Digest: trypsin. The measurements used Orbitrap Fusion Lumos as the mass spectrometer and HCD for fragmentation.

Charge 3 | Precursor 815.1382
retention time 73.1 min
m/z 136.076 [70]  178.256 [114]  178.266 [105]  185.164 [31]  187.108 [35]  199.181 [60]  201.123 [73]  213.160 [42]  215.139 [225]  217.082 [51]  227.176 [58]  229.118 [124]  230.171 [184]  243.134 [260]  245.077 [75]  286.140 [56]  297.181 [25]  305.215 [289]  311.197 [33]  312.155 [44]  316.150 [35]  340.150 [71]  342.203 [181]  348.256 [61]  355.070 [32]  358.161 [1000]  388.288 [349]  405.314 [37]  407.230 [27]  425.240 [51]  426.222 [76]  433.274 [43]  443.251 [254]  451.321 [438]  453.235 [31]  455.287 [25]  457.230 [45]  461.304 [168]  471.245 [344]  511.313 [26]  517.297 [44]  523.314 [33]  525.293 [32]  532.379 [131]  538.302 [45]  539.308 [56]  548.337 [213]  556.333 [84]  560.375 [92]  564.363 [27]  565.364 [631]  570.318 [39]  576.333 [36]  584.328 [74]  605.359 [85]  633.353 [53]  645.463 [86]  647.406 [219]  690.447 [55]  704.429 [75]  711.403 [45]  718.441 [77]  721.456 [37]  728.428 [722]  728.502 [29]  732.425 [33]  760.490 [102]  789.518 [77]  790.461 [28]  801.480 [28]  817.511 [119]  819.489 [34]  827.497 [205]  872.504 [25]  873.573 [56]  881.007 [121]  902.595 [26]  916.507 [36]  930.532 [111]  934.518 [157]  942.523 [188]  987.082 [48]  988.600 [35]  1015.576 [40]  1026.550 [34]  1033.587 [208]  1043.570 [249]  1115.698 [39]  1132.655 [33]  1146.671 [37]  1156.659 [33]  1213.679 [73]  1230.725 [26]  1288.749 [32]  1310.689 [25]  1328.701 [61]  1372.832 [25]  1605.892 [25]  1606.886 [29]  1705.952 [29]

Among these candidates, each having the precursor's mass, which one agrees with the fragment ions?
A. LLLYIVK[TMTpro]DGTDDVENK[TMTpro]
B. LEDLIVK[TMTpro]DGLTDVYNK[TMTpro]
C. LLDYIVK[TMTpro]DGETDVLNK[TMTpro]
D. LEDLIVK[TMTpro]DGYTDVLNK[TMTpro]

Candidate B.

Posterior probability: 99%
Identified fragments:
451.321 → y1
565.364 → y2
728.428 → y3
827.497 → y4
942.523 → y5
1043.570 → y6
1156.659 → y7
1213.679 → y8
1328.701 → y9
881.007 → y10++
987.082 → y12++
243.134 → b2
358.161 → b3
471.245 → b4
584.328 → b5
1115.698 → b7
1230.725 → b8
548.337 → y2-NH3
711.403 → y3-NH3
1026.550 → y6-NH3
570.318 → y7-NH3++
1310.689 → y9-H2O
340.150 → b3-H2O
453.235 → b4-H2O
215.139 → a2
443.251 → a4
556.333 → a5
185.164 → int IV-CO
199.181 → int LI-CO
201.123 → int DL-CO
213.160 → int IV
217.082 → int TD
227.176 → int LI
229.118 → int DL
245.077 → int ED
286.140 → int DGL
316.150 → int TDV
342.203 → int DLI
532.379 → int VK[TMTpro]
605.359 → int K[TMTpro]DG
645.463 → int IVK[TMTpro]
647.406 → int VK[TMTpro]D
704.429 → int VK[TMTpro]DG
718.441 → int K[TMTpro]DGL
760.490 → int IVK[TMTpro]D
136.076 → immonium Y
305.215 → tag ion